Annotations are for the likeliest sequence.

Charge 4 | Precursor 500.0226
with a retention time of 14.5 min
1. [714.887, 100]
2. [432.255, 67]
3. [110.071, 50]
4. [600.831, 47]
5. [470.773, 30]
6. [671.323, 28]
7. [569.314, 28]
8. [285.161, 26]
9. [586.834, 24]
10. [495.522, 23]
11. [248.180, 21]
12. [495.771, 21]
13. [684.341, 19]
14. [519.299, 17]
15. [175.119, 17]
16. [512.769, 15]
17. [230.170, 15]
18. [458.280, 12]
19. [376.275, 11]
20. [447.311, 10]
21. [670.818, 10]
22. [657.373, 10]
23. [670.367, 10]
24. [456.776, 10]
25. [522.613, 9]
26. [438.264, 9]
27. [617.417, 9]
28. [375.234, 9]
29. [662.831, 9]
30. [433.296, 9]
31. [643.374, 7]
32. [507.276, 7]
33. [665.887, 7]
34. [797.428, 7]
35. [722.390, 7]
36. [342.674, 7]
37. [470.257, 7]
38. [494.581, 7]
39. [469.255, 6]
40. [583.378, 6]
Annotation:
ion	m/z
imm H	110.071
y1	175.119
whole tag	230.170
y5++	285.161
y6++	342.674
y3	375.234
y4	432.255
b6++	470.773
parent-H2O++++	495.522
parent-NH3++++	495.771
b7++	519.299
b11+++	522.613
y5	569.314
b3-NH3	583.378
b8++	600.831
b9++	657.373
y6	684.341
b10++	714.887
y7	797.428
Plausible peptides:
* (tmt)-LTRPNEPYIDHGLSR: 99%
Mods: a TMT 6/10/11-plex tag on the N-terminus
Molecular formula: C85[13C]4H142N25[15N]O26
Monoisotopic mass: 1996.0693 Da
Precursor mass error: -4.0 ppm
Backbone bonds with an ion: 8 of 14
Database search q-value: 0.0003
Species: Chaetomium thermophilum
Measured neutral mass: 1996.061 Da

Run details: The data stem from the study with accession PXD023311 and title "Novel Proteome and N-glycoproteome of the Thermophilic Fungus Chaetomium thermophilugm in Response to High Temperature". Sample organism: Thermochaetoides thermophila. Sample details: strain: CGMCC 3.17990; material: mycelium; medium: CCM medium; time: 3 days growth; temperature: 30, 50 and 55 °C mixed in one TMT set; fraction: 7. The digest was prepared with trypsin. How were the spectra acquired? On Q Exactive Plus, using HCD.